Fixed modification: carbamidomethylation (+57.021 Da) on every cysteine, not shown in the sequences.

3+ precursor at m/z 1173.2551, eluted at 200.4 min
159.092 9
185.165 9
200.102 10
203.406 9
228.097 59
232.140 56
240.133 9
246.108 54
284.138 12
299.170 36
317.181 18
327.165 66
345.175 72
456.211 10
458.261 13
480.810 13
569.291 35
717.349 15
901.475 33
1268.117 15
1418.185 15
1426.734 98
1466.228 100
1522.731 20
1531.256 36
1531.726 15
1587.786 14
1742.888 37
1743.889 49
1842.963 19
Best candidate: SGTVIEPWLTDQWYVSTKPLAEDAIAAVEDGR
Estimated confidence: 90%
Could also be: none
Theoretical neutral mass: 3516.7413 Da
Mass error: +0.6 ppm
Explained intensity: 77%
Cleavages seen: 10 of 31
Organism: Pseudomonas aeruginosa
Neutral mass: 3516.743 Da
Order not fixed by the main ion series: S1-T3, P7-L9, T10-V15, S16-K18, P19-D23, A24-I25, A26-D30, G31-R32
Assignments: 159.092 imm W; 228.097 b3-H2O; 232.140 y2; 246.108 b3; 284.138 internal-PW; 317.181 a4; 327.165 b4-H2O; 345.175 b4; 458.261 b5; 569.291 b6-H2O; 717.349 y7; 901.475 y9; 1268.117 y23^2; 1426.734 y14; 1466.228 y26^2; 1742.888 y17; 1743.889 y17 isotope

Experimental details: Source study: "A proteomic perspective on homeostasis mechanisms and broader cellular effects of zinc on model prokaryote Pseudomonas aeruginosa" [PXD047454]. Sample from Pseudomonas aeruginosa PAO1. Experimental condition: material: cells; medium: M9 minimal medium; time: 16 h (mid-log phase). The digestion used trypsin. Instrument for these spectra: Q Exactive.